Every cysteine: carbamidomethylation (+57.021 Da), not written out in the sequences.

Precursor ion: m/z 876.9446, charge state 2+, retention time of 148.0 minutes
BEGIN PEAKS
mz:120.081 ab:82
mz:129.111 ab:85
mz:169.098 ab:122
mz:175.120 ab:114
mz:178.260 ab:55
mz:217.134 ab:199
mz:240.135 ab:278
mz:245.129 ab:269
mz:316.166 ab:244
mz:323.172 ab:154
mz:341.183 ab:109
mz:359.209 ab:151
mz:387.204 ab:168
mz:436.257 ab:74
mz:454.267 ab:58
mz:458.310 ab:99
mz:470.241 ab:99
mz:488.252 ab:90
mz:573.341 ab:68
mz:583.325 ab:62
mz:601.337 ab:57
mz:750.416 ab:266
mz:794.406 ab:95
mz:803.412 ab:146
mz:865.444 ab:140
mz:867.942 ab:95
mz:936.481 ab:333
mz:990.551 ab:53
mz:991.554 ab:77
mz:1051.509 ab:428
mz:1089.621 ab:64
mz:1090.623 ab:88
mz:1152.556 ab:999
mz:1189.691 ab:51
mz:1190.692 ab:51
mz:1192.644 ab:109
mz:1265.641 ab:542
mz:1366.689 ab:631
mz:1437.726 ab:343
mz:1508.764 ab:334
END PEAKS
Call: FPAATLTDADYEAIVR
Match confidence: very strong, 99%
Mods: none | Monoisotopic mass: 1751.8730 Da | Precursor error: +0.9 ppm | Backbone bonds with an ion: 12 of 15 | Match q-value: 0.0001 | Protein: Oxidoreductase protein (RHE_CH03862, Q2K3H8) | Position in protein: 120-135 | Taxon: Rhizobium etli
Interpreted peaks:
BEGIN PEAKS
mz:120.081 ab:82 (immonium F)
mz:129.111 ab:85 (?)
mz:169.098 ab:122 (internal PA)
mz:175.120 ab:114 (y1)
mz:178.260 ab:55 (?)
mz:217.134 ab:199 (a2)
mz:240.135 ab:278 (internal PAA)
mz:245.129 ab:269 (b2)
mz:316.166 ab:244 (b3)
mz:323.172 ab:154 (?)
mz:341.183 ab:109 (internal PAAT)
mz:359.209 ab:151 (a4)
mz:387.204 ab:168 (b4)
mz:436.257 ab:74 (?)
mz:454.267 ab:58 (internal PAATL)
mz:458.310 ab:99 (y4)
mz:470.241 ab:99 (b5-H2O)
mz:488.252 ab:90 (b5)
mz:573.341 ab:68 (a6)
mz:583.325 ab:62 (b6-H2O)
mz:601.337 ab:57 (b6)
mz:750.416 ab:266 (y6)
mz:794.406 ab:95 (y15-H2O 2+)
mz:803.412 ab:146 (y15 2+)
mz:865.444 ab:140 (y7)
mz:867.942 ab:95 (p-H2O 2+)
mz:936.481 ab:333 (y8)
mz:990.551 ab:53 (?)
mz:991.554 ab:77 (?)
mz:1051.509 ab:428 (y9)
mz:1089.621 ab:64 (?)
mz:1090.623 ab:88 (?)
mz:1152.556 ab:999 (y10)
mz:1189.691 ab:51 (?)
mz:1190.692 ab:51 (?)
mz:1192.644 ab:109 (?)
mz:1265.641 ab:542 (y11)
mz:1366.689 ab:631 (y12)
mz:1437.726 ab:343 (y13)
mz:1508.764 ab:334 (y14)
END PEAKS

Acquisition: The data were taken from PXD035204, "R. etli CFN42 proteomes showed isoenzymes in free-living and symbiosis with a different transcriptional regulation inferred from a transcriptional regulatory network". Taxonomy: Rhizobium etli CFN 42. Cells lysed in urea/CHAPS, reduced, alkylated with IAA, ethanol-precipitated, lysines chemically acetylated, trypsin-digested, SDC removed; nano-LC-MS/MS on Orbitrap, MaxQuant label-free identification. Experimental condition: strain: CFN42; material: free-living cells; setting: free-living culture; time: 6 h growth; medium: minimal medium with ammonium chloride and succinate. The peptides result from digestion with trypsin. The spectra come from LTQ, and fragmentation was by HCD.